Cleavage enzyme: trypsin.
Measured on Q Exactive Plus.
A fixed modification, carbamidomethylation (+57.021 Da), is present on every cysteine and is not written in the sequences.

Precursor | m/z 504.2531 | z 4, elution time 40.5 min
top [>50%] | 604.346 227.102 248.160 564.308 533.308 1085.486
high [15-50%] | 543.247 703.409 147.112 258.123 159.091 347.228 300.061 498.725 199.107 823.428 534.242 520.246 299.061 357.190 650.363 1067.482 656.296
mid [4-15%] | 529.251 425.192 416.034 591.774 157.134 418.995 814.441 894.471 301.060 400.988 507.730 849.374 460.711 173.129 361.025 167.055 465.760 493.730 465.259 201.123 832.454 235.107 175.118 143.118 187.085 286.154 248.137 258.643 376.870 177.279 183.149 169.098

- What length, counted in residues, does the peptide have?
  17 residues.

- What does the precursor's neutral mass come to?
  2012.983 Da, obtained as 4 × (m/z − 1.00728).

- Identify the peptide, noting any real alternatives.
  EKDHIEDFAPEVAWVTK [almost certain]

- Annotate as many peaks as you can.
  147.11 is y1 | 248.16 is y2 | 347.23 is y3 | 533.31 is y4 | 604.35 is y5 | 703.41 is y6 | 832.45 is y7 | 465.26 is y8(2+) | 507.73 is b8(2+) | 1085.49 is b9 | 543.25 is b9(2+) | 591.77 is b10(2+) | 656.30 is b11(2+) | 258.64 is y4-NH3(2+) | 814.44 is y7-H2O | 849.37 is b7-H2O | 425.19 is b7-H2O(2+) | 498.73 is b8-H2O(2+) | 1067.48 is b9-H2O | 534.24 is b9-H2O(2+) | 169.10 is internal AP | 173.13 is internal VT-CO | 199.11 is internal PE-CO | 201.12 is internal VT | 227.10 is internal PE | 258.12 is internal AW | 286.15 is internal WV | 357.19 is internal VAW | 159.09 is imm. W | 465.76 is y8(2+) 13C

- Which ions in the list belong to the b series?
  b8, b9, b10 and b11.